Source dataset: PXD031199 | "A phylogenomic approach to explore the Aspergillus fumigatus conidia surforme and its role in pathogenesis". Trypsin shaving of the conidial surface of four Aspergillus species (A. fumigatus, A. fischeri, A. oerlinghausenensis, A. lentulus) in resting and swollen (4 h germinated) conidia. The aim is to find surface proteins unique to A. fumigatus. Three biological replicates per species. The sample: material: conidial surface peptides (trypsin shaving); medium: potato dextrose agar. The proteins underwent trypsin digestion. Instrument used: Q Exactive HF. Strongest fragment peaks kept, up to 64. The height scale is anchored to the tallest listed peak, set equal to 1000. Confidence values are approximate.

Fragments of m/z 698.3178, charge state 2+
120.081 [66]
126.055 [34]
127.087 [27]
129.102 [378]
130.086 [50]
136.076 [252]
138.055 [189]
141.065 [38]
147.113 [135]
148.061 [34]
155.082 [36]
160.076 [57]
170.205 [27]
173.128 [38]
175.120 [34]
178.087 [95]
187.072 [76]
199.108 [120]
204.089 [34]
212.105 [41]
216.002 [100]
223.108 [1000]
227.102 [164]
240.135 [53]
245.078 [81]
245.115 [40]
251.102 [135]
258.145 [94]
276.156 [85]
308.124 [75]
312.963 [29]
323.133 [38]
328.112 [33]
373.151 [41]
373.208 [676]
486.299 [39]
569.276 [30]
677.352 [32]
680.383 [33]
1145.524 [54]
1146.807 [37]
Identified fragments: {"y1": 147.113, "y2": 276.156, "y3": 373.208, "y4": 486.299, "y10": 1145.524, "b2": 251.102, "b3": 308.124, "y1-H2O": 129.102, "y1-NH3": 130.086, "y2-H2O": 258.145, "a2": 223.108, "internal-GE": 187.072, "internal-PE-CO": 199.108, "internal-PE": 227.102, "internal-ED": 245.078, "imm(Y)": 136.076}
Leading candidate: SYGEDEQTIPEK
Confidence: very high, 99%
Mods: none; Molecular formula: C59H90N14O25; Theoretical neutral mass: 1394.6202 Da; Error: +0.6 ppm; Matched intensity: 74%; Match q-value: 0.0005; Measured neutral mass: 1394.621 Da; Residues whose order the peaks leave open: S1-Y2, E4-T8